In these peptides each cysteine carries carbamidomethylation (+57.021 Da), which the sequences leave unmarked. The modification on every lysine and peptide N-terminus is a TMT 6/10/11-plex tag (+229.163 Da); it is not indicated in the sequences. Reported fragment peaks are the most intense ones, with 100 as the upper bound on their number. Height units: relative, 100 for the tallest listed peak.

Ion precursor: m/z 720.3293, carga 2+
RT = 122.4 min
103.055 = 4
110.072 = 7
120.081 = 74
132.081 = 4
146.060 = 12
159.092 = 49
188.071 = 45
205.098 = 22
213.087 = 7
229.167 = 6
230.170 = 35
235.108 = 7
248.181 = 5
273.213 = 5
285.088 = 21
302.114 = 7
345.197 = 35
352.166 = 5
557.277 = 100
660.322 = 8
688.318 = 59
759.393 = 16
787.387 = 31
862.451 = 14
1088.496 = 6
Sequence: DPDMVWDFW
Match probability: 90%
Formula: C66[13C]4H91N12[15N]O18S
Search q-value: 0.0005
Assigned peaks: 557.277 b(3), 120.081 imm F, 688.318 b(4), 159.092 imm W, 345.197 b(1), 230.170 whole tag, 787.387 b(5), 205.098 y(1), 759.393 a(5), 660.322 a(4), 302.114 WD internal, 213.087 PD internal, 1088.496 b(7), 352.166 y(2)

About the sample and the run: Organism(s): Danio rerio. Recorded for this sample: material: liver; time: 21 days exposure. The proteins were cleaved with trypsin. Analysis was carried out on Q Exactive.